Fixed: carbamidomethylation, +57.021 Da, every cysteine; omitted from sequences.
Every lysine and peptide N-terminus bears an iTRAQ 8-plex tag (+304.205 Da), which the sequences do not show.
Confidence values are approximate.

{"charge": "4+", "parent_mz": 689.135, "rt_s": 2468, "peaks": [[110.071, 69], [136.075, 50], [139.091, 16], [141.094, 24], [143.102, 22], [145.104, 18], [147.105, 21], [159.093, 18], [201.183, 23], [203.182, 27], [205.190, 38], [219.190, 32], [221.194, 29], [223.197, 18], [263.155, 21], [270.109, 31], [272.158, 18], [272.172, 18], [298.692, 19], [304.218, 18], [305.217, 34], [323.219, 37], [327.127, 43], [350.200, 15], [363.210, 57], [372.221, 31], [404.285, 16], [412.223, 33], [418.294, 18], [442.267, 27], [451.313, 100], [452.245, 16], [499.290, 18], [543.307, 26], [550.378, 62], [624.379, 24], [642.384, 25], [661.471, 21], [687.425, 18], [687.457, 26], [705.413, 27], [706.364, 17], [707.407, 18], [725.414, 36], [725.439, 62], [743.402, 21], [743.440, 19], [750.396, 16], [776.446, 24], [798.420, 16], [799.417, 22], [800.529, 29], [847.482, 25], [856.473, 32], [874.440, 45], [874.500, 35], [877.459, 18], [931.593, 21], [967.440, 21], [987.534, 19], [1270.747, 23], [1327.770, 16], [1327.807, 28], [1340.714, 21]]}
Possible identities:
1. HTVTMIPGDGIGPELMLHVK (confidence 0.99)
PTMs: only the fixed ones | Molecular formula: C109[13C]14H205N31[15N]2O33S2 | Calculated monoisotopic mass: 2752.5229 Da | Bonds covered: 10 of 19 | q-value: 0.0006 | From protein: Isocitrate dehydrogenase [NAD] subunit, mitochondrial (IDH3G, A0ABI7VT04) | Taxon: Felis catus | Residues whose order the peaks leave open: M5-I11, P13-M16
Marked peaks: 110.07: imm(H), 263.16: b2-H2O++, 270.11: PGD internal, 272.16: b2++, 327.13: PGDG internal, 363.21: b4-H2O++, 372.22: b4++, 442.27: b1, 451.31: y1, 550.38: y2, 624.38: b3-H2O, 642.38: b3, 687.46: y3, 725.41: b4-H2O, 743.44: b4, 800.53: y4, 856.47: b5-H2O, 1270.75: y8, 1327.77: y9

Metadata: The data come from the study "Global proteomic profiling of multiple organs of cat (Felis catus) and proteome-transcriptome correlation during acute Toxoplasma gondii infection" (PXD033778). The sample is from Felis catus. Recorded for this sample: time: 7 days post-infection. The enzyme used for digestion was trypsin. Spectrometer: TripleTOF 5600.